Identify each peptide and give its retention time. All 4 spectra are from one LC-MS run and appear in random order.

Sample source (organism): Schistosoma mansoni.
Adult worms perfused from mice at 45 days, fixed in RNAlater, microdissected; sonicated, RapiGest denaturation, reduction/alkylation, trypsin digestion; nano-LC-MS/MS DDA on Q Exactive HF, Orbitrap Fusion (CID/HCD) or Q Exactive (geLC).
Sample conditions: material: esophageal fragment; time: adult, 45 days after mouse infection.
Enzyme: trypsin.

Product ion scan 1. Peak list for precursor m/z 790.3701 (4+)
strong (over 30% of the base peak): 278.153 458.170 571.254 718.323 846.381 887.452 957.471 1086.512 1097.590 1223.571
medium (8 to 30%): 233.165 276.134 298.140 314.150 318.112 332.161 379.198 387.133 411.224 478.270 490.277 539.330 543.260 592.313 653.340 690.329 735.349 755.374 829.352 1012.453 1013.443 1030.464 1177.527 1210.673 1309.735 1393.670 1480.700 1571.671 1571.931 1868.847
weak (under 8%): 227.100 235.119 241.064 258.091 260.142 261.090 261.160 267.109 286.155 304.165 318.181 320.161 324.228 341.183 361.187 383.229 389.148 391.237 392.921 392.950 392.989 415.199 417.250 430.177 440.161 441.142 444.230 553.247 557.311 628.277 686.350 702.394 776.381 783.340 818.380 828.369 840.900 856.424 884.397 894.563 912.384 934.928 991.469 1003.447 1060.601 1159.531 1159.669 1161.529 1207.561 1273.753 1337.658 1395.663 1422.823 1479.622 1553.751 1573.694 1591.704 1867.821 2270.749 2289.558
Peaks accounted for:
- y2, 278.153
- y3, 391.237
- y4, 478.270
- y5, 592.313
- y6, 755.374
- y7, 856.424
- y8, 957.471
- y9, 1086.512
- y10, 1223.571
- y12, 1393.670
- y13, 1480.700
- y14++, 776.381
- y15++, 840.900
- y17, 1868.847
- y17++, 934.928
- y18++, 991.469
- b2, 258.091
- b3, 387.133
- b4, 458.170
- b5, 571.254
- b6, 718.323
- b7, 846.381
- b9, 1030.464
- b10, 1177.527
- y2-H2O, 260.142
- b4-H2O, 440.161
- b5-H2O, 553.247
- b7-H2O, 828.369
- b7-NH3, 829.352
- b9-H2O, 1012.453
- b9-NH3, 1013.443
- b10-H2O, 1159.531
- a4, 430.177
- a5, 543.260
- a6, 690.329
- a7, 818.380
- PE internal, 227.100
- LF-CO internal, 233.165
- ME internal, 261.090
- LF internal, 261.160
- HE internal, 267.109
- FQ internal, 276.134
- PEA internal, 298.140
- PSF-H2O internal, 314.150
- GME internal, 318.112
- FLG internal, 318.181
- PSF internal, 332.161
- GMEA internal, 389.148
- PEAL internal, 411.224
- PEALFQ internal, 686.350
Rank 1: C[+57.0215]PEALFQPSFLGMEASGIHETTYNSIMK 99%
Apparently also in the isolation window: SKYPLITGSLVLPIPHYPAFR (3+, m/z 790.45): b3 379.198, y4 490.277, y5 653.340, y7 887.452, b10 1060.601, y9 1097.590, b11 1159.669, y10 1210.673, y11 1309.735, y12 1422.823
Eluted at 69.9 min

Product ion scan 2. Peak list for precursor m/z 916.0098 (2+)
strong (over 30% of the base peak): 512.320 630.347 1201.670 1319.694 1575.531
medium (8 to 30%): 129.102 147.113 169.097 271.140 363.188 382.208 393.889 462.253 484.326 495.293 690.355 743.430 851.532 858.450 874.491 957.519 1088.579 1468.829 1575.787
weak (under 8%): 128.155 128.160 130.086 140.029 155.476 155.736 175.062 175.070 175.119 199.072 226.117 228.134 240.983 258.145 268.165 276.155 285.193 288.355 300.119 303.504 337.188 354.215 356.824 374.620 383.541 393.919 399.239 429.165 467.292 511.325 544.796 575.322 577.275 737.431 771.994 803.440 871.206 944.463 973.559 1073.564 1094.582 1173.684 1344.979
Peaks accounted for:
- y1, 147.113
- y2, 276.155
- y3, 363.188
- y4, 462.253
- y6, 630.347
- y7, 743.430
- y8, 858.450
- y9, 957.519
- y10, 1094.582
- y13, 1319.694
- b3, 285.193
- b4, 399.239
- b5, 512.320
- b8, 737.431
- b9, 874.491
- b10, 973.559
- b11, 1088.579
- b11++, 544.796
- b12, 1201.670
- b15, 1468.829
- y1-H2O, 129.102
- y1-NH3, 130.086
- y2-H2O, 258.145
- b2-NH3, 169.097
- b3-NH3, 268.165
- b4-NH3, 382.208
- b5-NH3, 495.293
- a5, 484.326
- PGA internal, 226.117
- NL internal, 228.134
- GVN internal, 271.140
- PGAHVD internal, 577.275
Rank 1: KGVNLPGAHVDLPAVSEK 99%
Eluted at 42.9 min

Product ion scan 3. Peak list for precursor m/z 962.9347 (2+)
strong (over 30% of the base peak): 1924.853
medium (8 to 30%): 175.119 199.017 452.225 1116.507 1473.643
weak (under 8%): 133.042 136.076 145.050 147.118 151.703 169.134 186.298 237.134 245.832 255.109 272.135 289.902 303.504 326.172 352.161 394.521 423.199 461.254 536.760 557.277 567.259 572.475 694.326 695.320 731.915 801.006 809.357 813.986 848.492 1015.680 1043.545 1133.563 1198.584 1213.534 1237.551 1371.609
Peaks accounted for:
- y1, 175.119
- y3, 452.225
- y8, 1116.507
- b3, 352.161
- b4, 423.199
- b6, 694.326
- b7, 809.357
- b10, 1198.584
- b12, 1473.643
- y2-NH3, 272.135
- y9-H2O, 1213.534
- parent, 1924.853
- imm. C(cam), 133.042
- imm. Y, 136.076
Rank 1: DVHADRDYLLC[+57.0215]DYNR 99%
Eluted at 41.0 min

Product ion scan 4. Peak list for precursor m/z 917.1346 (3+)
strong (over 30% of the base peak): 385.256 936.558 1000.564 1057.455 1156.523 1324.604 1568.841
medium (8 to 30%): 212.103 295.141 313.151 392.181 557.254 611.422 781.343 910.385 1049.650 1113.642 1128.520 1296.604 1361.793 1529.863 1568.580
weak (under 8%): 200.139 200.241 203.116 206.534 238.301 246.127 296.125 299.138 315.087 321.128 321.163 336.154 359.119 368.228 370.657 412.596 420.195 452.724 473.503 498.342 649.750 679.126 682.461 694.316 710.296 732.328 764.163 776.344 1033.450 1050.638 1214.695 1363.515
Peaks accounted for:
- y3, 385.256
- y4, 498.342
- y5, 611.422
- y6, 682.461
- y9, 1000.564
- y10, 1113.642
- y11, 1214.695
- b2, 321.128
- b3, 420.195
- b4, 557.254
- b5, 694.316
- b6, 781.343
- b7, 910.385
- b8, 1057.455
- b9, 1156.523
- b11, 1324.604
- y3-NH3, 368.228
- y9-CH4SO, 936.558
- y10-CH4SO, 1049.650
- y13-CH4SO, 1361.793
- PN internal, 212.103
- PNT-H2O internal, 295.141
- PNT internal, 313.151
Rank 1: [+42.0106]-MFVHHSEFVPAPNTIGNM[+15.9949]ALLPLR 99%
Eluted at 69.4 min